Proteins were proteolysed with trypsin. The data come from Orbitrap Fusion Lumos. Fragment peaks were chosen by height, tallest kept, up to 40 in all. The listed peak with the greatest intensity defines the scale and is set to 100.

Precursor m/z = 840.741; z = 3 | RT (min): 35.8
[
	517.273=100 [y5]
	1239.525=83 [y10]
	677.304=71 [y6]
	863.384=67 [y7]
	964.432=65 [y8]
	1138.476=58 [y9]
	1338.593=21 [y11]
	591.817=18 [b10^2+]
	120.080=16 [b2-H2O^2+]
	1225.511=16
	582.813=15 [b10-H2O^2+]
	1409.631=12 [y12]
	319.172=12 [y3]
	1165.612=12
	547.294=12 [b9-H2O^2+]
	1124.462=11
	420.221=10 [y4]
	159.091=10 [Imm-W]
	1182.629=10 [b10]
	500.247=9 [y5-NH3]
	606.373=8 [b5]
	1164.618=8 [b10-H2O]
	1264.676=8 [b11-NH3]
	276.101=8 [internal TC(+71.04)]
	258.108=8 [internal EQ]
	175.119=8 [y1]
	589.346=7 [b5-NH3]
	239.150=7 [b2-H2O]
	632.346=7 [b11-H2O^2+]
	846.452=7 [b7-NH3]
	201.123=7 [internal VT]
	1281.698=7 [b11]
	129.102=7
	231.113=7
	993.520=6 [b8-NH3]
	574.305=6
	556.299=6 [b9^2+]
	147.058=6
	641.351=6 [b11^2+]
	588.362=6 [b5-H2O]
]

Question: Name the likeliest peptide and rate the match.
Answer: QKHLVEQFTAVTC(+71.04)TWC(+57.02)PTGSR - 90%

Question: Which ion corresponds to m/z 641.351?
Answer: The ion b11^2+ accounts for m/z 641.351: the first 11 residues (QKHLVEQFTAV), charge 2+.